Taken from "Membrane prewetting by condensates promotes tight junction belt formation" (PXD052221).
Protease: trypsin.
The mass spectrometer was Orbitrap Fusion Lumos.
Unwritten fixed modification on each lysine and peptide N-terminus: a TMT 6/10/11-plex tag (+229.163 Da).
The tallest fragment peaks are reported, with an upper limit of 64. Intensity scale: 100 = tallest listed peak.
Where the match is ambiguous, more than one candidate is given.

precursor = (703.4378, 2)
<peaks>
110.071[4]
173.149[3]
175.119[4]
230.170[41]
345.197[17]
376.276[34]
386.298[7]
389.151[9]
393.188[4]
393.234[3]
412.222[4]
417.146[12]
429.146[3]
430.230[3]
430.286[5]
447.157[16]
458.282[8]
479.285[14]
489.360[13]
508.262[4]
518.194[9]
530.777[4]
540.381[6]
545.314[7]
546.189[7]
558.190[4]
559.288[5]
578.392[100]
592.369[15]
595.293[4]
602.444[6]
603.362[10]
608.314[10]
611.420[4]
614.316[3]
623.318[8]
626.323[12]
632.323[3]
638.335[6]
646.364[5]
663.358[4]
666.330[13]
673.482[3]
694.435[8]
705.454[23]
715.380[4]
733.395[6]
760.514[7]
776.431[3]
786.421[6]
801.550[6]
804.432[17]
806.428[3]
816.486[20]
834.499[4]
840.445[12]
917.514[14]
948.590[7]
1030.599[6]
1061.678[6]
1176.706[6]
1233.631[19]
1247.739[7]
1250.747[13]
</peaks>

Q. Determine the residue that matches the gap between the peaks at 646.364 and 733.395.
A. Gap of 87.031 observed, consistent with residue mass 87.032 for serine (S).

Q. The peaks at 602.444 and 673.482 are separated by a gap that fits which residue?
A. For a gap of 71.038, the match is alanine (A), with residue mass 71.037.

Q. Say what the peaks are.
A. 230.17 -> intact tag, 345.20 -> b1, 376.28 -> y1, 430.29 -> a2, 458.28 -> b2, 489.36 -> y2, 545.31 -> b3, 602.44 -> y3, 646.36 -> b4, 673.48 -> y4, 694.44 -> prec-H2O 2+, 715.38 -> b5-H2O, 733.40 -> b5, 760.51 -> y5, 776.43 -> a6, 786.42 -> b6-H2O, 804.43 -> b6, 917.51 -> b7, 948.59 -> y7, 1030.60 -> b8, 1061.68 -> y8

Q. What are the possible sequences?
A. DLSTSALLK
Assignment confidence: 99%

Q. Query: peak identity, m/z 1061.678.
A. Assignment for m/z 1061.678: y8, i.e. the last 8 residues (LSTSALLK), charge 1+.

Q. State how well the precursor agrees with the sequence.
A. From the calculated m/z, 703.4370, an error of +1.2 ppm follows.